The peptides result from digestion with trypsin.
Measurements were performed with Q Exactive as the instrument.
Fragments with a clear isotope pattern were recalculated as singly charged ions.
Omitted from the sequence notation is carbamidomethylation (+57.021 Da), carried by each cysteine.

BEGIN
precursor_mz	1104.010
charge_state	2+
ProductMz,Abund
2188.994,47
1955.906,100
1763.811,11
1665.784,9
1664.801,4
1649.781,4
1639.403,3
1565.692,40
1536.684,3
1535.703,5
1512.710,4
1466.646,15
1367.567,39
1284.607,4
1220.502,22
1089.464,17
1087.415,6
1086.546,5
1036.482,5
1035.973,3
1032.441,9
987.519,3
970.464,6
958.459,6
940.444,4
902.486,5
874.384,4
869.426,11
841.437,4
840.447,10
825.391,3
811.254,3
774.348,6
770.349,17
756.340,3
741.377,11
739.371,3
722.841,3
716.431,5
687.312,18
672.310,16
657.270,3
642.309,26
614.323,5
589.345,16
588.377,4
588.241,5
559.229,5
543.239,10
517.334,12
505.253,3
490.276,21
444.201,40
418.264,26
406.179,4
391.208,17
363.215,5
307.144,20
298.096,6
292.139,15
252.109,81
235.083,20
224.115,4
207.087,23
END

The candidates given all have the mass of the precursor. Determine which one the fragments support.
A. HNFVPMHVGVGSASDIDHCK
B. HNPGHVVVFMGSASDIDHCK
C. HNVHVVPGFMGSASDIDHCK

B, which is HNPGHVVVFMGSASDIDHCK.

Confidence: almost certain
Peak assignments:
y2 307.144
y3 444.201
y4 559.229
y5 672.310
y9 1032.441
y10 1089.464
y11 1220.502
y12 1367.567
y13 1466.646
y14 1565.692
y18 1955.906
b2 252.109
b4 406.179
b5 543.239
b6 642.309
b7 741.377
b8 840.447
b9 987.519
b15 1535.703
b17 1763.811
y14-18^2 774.348
b2-17 235.083
a2 224.115
int(PGH) 292.139
int(HC) 298.096
int(PGHV) 391.208
int(PGHVV) 490.276
int(PGHVVV) 589.345